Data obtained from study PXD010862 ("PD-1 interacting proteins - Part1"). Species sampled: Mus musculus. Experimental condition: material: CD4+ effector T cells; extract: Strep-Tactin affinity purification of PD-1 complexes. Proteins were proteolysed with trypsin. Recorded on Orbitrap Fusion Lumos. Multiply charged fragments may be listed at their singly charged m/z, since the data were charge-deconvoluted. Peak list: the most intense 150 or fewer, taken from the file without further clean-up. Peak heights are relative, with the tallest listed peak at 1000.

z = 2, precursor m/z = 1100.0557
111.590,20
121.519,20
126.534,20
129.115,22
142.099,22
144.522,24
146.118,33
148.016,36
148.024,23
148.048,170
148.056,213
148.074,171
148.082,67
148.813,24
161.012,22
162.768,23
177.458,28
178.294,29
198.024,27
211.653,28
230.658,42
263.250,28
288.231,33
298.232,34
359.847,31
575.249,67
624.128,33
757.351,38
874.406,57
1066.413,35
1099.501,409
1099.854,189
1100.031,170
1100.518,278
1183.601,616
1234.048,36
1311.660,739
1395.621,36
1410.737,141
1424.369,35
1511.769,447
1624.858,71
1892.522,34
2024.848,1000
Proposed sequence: IM(+15.99)DQAITVGAPVIGLNDS(+27.99)GGAR
Assignment confidence: very weak, 35%
Labelled peaks: 874.41 = y9, 1183.60 = y12 +PVI, 1311.66 = y14 +GA, 1410.74 = y15 +V, 1511.77 = y16 +T, 1624.86 = y17 +I, 575.25 = b5